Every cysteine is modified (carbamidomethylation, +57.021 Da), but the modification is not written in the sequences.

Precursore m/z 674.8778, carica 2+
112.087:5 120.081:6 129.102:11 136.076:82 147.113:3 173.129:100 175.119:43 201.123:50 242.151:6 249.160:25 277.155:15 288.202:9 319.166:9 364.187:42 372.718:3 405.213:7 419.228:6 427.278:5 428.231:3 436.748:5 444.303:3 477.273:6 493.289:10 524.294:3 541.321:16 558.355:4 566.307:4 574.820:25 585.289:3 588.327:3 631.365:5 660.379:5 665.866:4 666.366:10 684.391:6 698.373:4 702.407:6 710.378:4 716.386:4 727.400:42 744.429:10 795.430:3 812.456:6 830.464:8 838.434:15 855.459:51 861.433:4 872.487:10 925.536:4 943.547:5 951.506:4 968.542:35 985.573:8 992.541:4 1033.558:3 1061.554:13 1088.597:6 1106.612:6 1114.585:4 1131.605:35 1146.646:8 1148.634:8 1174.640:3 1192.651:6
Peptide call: SIYLQWNRIR
Estimated confidence: very strong, 99%
Next best: -
Modified residues: none | Formula: C62H97N19O15 | Monoisotopic mass: 1347.7412 Da | Intensity explained: 83% | Bonds covered: 9 of 9 | Residues whose order the peaks leave open: none
Fragment ions:
| m/z | ion |
|---|---|
| 173.129 | a2 |
| 136.076 | Y immonium |
| 855.459 | y6-NH3 |
| 201.123 | b2 |
| 175.119 | y1 |
| 727.400 | y5-NH3 |
| 364.187 | b3 |
| 1131.605 | y8-NH3 |
| 968.542 | y7-NH3 |
| 574.820 | y8²⁺ |
| 249.160 | internal-IY-CO |
| 541.321 | y4-NH3 |
| 277.155 | internal-IY |
| 1061.554 | b8 |
| 493.289 | y7²⁺ |
| 666.366 | p-NH3²⁺ |
| 744.429 | y5 |
| 872.487 | y6 |
| 288.202 | y2 |
| 1148.634 | y8 |
| 985.573 | y7 |
| 1146.646 | a9 |
| 405.213 | internal-YLQ |
| 242.151 | internal-LQ |
| 477.273 | b4 |
| 436.748 | y6²⁺ |
| 427.278 | y3-NH3 |
| 631.365 | y9²⁺ |
| 112.087 | R-NH3 immonium |
| 558.355 | y4 |
| 566.307 | y8-NH3²⁺ |
| 665.866 | p-H2O²⁺ |
| 1033.558 | a8 |
| 428.231 | y6-NH3²⁺ |
| 585.289 | internal-QWNR |
| 372.718 | y5²⁺ |
| 1174.640 | b9 |
| 444.303 | y3 |

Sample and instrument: Sample conditions: run type: standard. MS2 fragmentation method: HCD. Source: synthetic peptides.